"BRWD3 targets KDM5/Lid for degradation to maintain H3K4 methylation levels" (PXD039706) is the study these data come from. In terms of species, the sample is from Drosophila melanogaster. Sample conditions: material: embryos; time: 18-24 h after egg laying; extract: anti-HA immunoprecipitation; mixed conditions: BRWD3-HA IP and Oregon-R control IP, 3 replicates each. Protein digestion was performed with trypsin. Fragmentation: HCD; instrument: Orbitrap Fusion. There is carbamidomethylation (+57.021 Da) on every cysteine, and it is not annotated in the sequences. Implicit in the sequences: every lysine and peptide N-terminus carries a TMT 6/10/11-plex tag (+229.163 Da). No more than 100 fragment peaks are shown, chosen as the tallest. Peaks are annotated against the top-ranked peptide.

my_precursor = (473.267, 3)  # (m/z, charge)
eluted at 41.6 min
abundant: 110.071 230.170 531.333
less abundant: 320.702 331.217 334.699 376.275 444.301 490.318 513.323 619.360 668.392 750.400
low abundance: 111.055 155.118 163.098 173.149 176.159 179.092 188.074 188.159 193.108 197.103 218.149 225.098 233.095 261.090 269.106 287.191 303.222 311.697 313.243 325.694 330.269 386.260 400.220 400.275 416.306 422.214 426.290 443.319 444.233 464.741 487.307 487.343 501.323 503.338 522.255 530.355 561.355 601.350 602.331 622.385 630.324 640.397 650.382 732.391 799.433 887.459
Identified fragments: 110.07 -> Imm-H, 531.33 -> b3, 230.17 -> tag ion, 619.36 -> y3, 490.32 -> y2, 444.30 -> b2, 750.40 -> y4, 513.32 -> b3-H2O, 376.28 -> y1, 334.70 -> b4++, 331.22 -> b1, 668.39 -> b4, 640.40 -> a4, 503.34 -> a3, 601.35 -> y3-H2O, 325.69 -> b4-H2O++, 416.31 -> a2, 650.38 -> b4-H2O, 233.10 -> int(ME-CO), 303.22 -> a1, 197.10 -> int(SH-CO), 225.10 -> int(SH), 426.29 -> b2-H2O, 444.23 -> y5++, 400.22 -> b5++, 269.11 -> int(HM), 261.09 -> int(ME), 602.33 -> y3-NH3, 464.74 -> b6++, 887.46 -> y5, 732.39 -> y4-H2O, 799.43 -> b5
Shortlist:
1. TISHMENK | near certain
Calculated mass: 1416.7801 Da
Explained intensity: 87%
Cleavages seen: 7 of 7
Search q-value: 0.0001
Order taken from the database: none